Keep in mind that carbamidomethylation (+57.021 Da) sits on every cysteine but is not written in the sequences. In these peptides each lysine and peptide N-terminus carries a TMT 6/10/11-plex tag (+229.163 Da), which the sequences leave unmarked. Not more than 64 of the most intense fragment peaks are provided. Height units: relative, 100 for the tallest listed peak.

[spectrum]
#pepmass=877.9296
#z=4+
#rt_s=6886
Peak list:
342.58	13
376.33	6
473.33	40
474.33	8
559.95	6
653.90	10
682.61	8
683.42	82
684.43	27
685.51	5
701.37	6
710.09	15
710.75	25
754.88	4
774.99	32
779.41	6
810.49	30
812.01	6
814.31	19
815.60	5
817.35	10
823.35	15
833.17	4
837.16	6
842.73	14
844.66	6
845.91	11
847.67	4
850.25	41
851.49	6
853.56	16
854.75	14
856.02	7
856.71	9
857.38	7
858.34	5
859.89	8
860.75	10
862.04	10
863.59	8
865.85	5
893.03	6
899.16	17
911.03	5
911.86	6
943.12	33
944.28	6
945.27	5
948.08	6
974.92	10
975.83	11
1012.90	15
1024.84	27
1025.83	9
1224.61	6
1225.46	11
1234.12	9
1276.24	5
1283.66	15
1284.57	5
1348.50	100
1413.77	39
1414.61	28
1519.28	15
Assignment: TREEEEDSTIEASDQVSDDTVEMPLPK, 99%
Modifications: only the fixed ones; Molecular formula: C140[13C]8H240N34[15N]2O59S; Precursor mass error: +2.2 ppm; Bonds covered: 14 of 26; Species: Homo sapiens; Precursor neutral mass: 3507.689 Da
Explained peaks: 376.33 y1 | 473.33 y2 | 683.42 y4 | 814.31 y5 | 943.12 y6 | 559.95 b7(2+) | 653.90 b9(2+) | 710.75 b10(2+) | 774.99 b11(2+) | 810.49 b12(2+) | 853.56 b13(2+) | 975.83 b15(2+) | 1024.84 b16(2+) | 1234.12 b20(2+) | 1283.66 b21(2+) | 1348.50 b22(2+) | 1413.77 b23(2+) | 893.03 y14-H2O(2+) | 857.38 b5-NH3 | 1225.46 b20-NH3(2+) or b20-H2O(2+) | 474.33 y2 13C | 684.43 y4 13C | 858.34 b5-NH3 13C | 944.28 y6 13C

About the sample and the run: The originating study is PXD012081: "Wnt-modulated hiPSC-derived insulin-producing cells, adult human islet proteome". Organism(s): Homo sapiens. Conditions of this sample: run type: fraction series; material: hiPSC-derived pancreatic endocrine cells and adult pancreatic islets (mixed in TMT pool); extract: basic pH reversed-phase peptide fraction. For digestion, trypsin was used. Acquired on Orbitrap Fusion with CID. The fragment scans are low resolution (about ±0.5 m/z).